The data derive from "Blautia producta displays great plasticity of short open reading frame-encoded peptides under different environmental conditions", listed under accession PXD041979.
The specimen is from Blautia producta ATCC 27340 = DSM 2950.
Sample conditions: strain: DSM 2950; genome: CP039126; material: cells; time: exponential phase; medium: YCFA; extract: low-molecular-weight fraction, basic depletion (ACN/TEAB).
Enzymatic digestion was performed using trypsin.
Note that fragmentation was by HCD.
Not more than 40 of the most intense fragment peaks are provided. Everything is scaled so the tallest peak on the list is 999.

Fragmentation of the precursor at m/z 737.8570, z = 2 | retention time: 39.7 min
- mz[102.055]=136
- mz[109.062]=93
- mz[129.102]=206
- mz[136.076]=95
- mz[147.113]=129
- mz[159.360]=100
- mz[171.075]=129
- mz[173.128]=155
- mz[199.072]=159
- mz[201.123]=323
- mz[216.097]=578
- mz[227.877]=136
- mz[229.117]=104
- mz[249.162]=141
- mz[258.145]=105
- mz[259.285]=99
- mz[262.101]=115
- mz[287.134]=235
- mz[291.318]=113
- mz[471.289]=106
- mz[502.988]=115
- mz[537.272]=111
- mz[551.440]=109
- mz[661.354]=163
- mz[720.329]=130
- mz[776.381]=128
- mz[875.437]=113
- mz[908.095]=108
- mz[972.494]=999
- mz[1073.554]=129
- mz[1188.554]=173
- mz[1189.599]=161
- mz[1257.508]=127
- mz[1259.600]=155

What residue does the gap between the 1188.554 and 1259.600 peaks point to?
It works out to 71.046, which fits alanine (A) (residue mass 71.037).

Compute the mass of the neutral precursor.
1473.699 Da [(m/z − 1.00728) × 2].

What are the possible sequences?
TNADTPVDTENAVK
How sure: almost certain
Competing matches: none

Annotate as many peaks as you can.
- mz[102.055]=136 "imm. E"
- mz[109.062]=93 "?"
- mz[129.102]=206 "y(1)-H2O"
- mz[136.076]=95 "?"
- mz[147.113]=129 "y(1)"
- mz[159.360]=100 "?"
- mz[171.075]=129 "?"
- mz[173.128]=155 "?"
- mz[199.072]=159 "b(2)-NH3"
- mz[201.123]=323 "?"
- mz[216.097]=578 "b(2)"
- mz[227.877]=136 "?"
- mz[229.117]=104 "?"
- mz[249.162]=141 "?"
- mz[258.145]=105 "?"
- mz[259.285]=99 "?"
- mz[262.101]=115 "?"
- mz[287.134]=235 "b(3)"
- mz[291.318]=113 "?"
- mz[471.289]=106 "?"
- mz[502.988]=115 "?"
- mz[537.272]=111 "y(10)++"
- mz[551.440]=109 "?"
- mz[661.354]=163 "y(6)"
- mz[720.329]=130 "?"
- mz[776.381]=128 "y(7)"
- mz[875.437]=113 "y(8)"
- mz[908.095]=108 "?"
- mz[972.494]=999 "y(9)"
- mz[1073.554]=129 "y(10)"
- mz[1188.554]=173 "y(11)"
- mz[1189.599]=161 "?"
- mz[1257.508]=127 "?"
- mz[1259.600]=155 "y(12)"

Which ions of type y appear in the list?
y1, y6, y7, y8, y9, y10, y11 and y12.